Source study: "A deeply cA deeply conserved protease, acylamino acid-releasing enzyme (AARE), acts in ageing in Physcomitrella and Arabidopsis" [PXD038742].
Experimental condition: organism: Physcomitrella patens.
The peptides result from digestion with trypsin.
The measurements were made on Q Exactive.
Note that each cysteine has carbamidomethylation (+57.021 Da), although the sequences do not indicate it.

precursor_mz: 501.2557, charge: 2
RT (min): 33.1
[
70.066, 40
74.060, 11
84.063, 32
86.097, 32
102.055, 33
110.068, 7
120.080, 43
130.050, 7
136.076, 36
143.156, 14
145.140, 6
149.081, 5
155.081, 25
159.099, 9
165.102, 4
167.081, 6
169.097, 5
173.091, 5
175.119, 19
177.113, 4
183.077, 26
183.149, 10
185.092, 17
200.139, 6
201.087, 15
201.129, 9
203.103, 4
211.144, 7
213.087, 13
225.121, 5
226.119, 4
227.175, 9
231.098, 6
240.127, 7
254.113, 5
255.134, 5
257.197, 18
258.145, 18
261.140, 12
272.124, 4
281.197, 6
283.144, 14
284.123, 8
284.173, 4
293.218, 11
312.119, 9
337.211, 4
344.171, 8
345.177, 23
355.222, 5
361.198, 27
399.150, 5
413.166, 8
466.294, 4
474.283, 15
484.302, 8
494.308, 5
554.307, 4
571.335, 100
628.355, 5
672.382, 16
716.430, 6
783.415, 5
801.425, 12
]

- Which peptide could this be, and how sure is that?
  EAETPIWR (0.99)

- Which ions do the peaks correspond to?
  175.119,y1
361.198,y2
474.283,y3
571.335,y4
672.382,y5
801.425,y6
201.087,b2
344.171,y2-NH3
554.307,y4-NH3
783.415,y6-H2O
183.077,b2-H2O
312.119,b3-H2O
413.166,b4-H2O
102.055,a1
173.091,a2
183.149,int PI-CO
203.103,int ET-CO
211.144,int PI
213.087,int ET-H2O
231.098,int ET
70.066,Imm-P
74.060,Imm-T
86.097,Imm-L/I